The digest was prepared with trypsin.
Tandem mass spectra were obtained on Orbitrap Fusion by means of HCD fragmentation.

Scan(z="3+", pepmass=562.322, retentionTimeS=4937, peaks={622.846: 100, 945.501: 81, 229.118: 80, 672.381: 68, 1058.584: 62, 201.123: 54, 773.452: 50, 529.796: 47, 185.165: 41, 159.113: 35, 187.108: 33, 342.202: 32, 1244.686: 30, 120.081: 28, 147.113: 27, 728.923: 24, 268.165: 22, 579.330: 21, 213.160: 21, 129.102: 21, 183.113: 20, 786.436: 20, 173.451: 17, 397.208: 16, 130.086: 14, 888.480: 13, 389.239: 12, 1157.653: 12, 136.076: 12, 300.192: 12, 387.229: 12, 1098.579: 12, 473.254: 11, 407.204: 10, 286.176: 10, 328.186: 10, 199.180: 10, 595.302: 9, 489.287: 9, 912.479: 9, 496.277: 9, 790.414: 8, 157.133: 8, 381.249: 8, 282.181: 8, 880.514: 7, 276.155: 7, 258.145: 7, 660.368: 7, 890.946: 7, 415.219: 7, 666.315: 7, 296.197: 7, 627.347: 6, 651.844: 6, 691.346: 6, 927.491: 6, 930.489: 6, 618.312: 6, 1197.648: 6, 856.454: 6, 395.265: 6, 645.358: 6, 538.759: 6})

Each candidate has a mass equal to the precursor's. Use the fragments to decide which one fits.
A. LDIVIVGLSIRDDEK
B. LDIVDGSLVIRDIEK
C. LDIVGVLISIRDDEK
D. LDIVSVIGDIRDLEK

Chosen: D (LDIVSVIGDIRDLEK). Matched b and y ions by option: 9 for A, 13 for B, 9 for C and 20 for D.

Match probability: 99%
Ion assignments: y1-18 at 129.10; y1-17 at 130.09; y1 at 147.11; int. VS-28 at 159.11; int. IV-28 at 185.17; int. VS at 187.11; a2 at 201.12; int. IV at 213.16; b2 at 229.12; y2-18 at 258.15; int. VSV-18 at 268.17; y2 at 276.16; int. IVS-18 at 282.18; int. VSV at 286.18; int. IVS at 300.19; int. DIV at 328.19; b3 at 342.20; y6^2 at 387.23; y3 at 389.24; int. DIVS at 415.22; y8^2 at 473.25; y9^2 at 529.80; y10^2 at 579.33; y11^2 at 622.85; y5 at 660.37; y12^2 at 672.38; y13^2 at 728.92; y6 at 773.45; y14^2 at 786.44; y7 at 888.48; y8-18 at 927.49; y8 at 945.50; y9 at 1058.58; y10 at 1157.65; y11 at 1244.69